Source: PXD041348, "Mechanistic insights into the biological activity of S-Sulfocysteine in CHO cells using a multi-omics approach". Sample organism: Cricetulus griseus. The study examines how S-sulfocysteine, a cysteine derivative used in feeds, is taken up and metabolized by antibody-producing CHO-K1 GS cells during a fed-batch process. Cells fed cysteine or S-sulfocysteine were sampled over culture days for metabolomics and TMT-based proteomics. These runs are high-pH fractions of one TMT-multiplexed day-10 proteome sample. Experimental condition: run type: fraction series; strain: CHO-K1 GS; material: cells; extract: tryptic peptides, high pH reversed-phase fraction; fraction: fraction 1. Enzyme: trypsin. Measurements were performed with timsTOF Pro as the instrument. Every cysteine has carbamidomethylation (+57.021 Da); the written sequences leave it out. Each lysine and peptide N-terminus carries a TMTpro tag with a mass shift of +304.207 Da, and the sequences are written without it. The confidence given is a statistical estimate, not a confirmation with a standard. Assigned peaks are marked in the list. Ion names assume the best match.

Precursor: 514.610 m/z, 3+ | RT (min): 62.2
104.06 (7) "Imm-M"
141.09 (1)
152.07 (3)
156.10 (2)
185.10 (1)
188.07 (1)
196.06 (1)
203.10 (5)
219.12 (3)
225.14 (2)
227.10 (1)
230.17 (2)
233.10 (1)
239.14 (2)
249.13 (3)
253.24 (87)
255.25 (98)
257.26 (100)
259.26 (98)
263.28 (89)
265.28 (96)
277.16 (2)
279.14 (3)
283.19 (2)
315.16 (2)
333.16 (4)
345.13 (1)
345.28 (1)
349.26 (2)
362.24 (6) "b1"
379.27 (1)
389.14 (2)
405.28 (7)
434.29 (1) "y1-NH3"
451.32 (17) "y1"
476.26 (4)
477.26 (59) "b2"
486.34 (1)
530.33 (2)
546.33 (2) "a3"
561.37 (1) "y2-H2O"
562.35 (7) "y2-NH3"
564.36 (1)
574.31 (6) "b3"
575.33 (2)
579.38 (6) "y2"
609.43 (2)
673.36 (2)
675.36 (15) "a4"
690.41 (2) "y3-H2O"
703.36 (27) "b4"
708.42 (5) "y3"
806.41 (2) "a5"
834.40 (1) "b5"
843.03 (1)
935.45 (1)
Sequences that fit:
- GDPEMEQK	99%
PTMs: only the fixed ones
Calculated monoisotopic mass: 1540.8052 Da
Share of listed intensity explained: 20%